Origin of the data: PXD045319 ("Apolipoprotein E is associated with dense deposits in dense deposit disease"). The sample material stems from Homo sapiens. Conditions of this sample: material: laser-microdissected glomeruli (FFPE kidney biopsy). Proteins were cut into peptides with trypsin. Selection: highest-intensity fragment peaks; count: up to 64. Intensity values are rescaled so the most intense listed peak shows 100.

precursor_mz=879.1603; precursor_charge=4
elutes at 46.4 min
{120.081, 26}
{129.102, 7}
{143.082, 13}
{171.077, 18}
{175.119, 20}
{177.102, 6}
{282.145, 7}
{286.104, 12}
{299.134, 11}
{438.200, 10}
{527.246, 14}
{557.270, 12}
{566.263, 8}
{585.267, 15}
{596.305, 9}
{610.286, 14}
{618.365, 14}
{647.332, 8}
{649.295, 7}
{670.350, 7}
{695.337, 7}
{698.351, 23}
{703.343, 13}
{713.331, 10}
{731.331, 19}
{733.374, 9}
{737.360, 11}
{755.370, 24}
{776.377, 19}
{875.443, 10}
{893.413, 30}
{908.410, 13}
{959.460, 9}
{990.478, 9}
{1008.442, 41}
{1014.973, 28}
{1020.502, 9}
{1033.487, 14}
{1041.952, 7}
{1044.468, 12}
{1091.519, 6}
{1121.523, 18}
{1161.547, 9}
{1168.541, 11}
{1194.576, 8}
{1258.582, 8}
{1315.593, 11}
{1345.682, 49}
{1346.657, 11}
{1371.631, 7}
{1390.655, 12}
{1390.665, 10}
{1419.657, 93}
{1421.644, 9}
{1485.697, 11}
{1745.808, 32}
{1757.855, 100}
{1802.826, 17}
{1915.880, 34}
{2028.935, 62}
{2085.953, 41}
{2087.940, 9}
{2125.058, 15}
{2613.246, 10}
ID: GFP[Oxidation]GDAGLP[Oxidation]GPP[Oxidation]GFLGP[Oxidation]P[Oxidation]GPAGTP[Oxidation]GQIDC[Carbamidomethyl]DTDVKR
Confidence in the match: possible
Alternatives: nothing close
Ion assignments: 120.081 -> imm(F) | 143.082 -> internal P[Oxidation]G-CO | 171.077 -> internal P[Oxidation]G | 175.119 -> y1 | 177.102 -> a2 | 286.104 -> internal P[Oxidation]GD | 299.134 -> internal P[Oxidation]GQ | 438.200 -> y7-H2O²⁺ | 527.246 -> internal P[Oxidation]GQID | 585.267 -> internal P[Oxidation]GPP[Oxidation]GF | 618.365 -> y5 | 703.343 -> a8 | 713.331 -> b8-H2O | 731.331 -> b8 | 733.374 -> y6 | 893.413 -> y7 | 1008.442 -> y8 | 1014.973 -> y19²⁺ | 1091.519 -> y21-NH3²⁺ | 1121.523 -> y9 | 1168.541 -> b13 | 1258.582 -> y24²⁺ | 1315.593 -> b14 | 1419.657 -> y12 | 1485.697 -> b16 | 1745.808 -> y16 | 1802.826 -> y17 | 1915.880 -> y18 | 2028.935 -> y19 | 2085.953 -> y20 | 2613.246 -> y25